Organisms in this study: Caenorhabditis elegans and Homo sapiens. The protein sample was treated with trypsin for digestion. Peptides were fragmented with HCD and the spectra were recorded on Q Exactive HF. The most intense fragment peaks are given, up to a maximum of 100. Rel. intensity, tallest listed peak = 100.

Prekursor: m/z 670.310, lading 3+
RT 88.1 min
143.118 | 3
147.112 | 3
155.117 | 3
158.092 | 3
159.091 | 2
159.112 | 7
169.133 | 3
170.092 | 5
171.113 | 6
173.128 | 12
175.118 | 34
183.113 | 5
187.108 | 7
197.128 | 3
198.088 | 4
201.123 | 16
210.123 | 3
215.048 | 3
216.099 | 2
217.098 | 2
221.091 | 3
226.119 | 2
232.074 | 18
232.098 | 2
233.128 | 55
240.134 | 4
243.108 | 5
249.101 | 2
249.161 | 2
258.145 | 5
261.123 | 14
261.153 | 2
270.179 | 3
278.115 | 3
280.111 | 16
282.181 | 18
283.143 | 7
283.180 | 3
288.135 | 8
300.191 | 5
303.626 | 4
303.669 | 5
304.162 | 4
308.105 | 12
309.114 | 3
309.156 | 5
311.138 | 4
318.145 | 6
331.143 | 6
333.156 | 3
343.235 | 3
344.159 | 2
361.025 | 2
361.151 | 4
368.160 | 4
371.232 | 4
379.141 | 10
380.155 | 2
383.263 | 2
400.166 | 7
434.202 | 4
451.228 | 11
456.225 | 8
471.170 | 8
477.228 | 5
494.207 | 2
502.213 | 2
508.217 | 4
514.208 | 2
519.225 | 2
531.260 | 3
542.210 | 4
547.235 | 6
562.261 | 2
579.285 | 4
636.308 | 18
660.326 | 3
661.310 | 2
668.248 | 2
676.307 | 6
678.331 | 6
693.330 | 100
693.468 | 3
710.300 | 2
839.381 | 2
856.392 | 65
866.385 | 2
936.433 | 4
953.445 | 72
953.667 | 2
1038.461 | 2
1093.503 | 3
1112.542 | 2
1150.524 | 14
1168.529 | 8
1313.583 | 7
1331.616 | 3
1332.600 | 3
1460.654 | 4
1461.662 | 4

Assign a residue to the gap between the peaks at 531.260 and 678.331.
The gap comes to 147.071. The residue that fits is phenylalanine (F), residue mass 147.068.

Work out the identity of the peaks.
internal VA-CO (143.118), y1-NH3 (158.092), internal SV-CO (159.112), internal VA (171.113), a2 (173.128), y1 (175.118), b2-H2O (183.113), internal SV (187.108), internal GGT-H2O (198.088), b2 (201.123), internal GGT (216.099), internal YG (221.091), y3^2 (226.119), internal AC[+57.0215] (232.074), internal PY-CO (233.128), internal SVA-H2O (240.134), internal GGQ (243.108), internal SVA (258.145), internal PY (261.123), internal YGG (278.115), internal C[+57.0215]F-CO (280.111), b3-H2O (282.181), internal FY-CO (283.143), b3 (300.191), y2 (304.162), internal C[+57.0215]F (308.105), internal FY (311.138), internal PYG (318.145), internal VAC[+57.0215] (331.143), internal GQF (333.156), a4 (343.235), internal FYG (368.160), b4 (371.232), internal AC[+57.0215]F (379.141), y3-NH3 (434.202), y3 (451.228), internal C[+57.0215]FY (471.170), y8^2 (477.228), b5 (531.260), y4-NH3 (562.261), y4 (579.285), y5 (636.308), b6-H2O (660.326), y6-NH3 (676.307), b6 (678.331), y6 (693.330), y7-NH3 (839.381), y7 (856.392), y8-NH3 (936.433), y8 (953.445), b10-H2O (1038.461), y10-H2O (1093.503), y11-H2O (1150.524), y11 (1168.529), y12-H2O (1313.583), y12 (1331.616), y13-H2O (1460.654), y13-NH3 (1461.662)

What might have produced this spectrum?
LSVAC[+57.0215]FYGGTPYGGQFER (confidence 99%)

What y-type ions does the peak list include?
y1, y2, y3, y4, y5, y6, y7, y8, y11 and y12.

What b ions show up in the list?
b2, b3, b4, b5 and b6.

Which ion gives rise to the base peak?
mz=693.330; ion=y6; description=the last 6 residues (GGQFER), charge 1+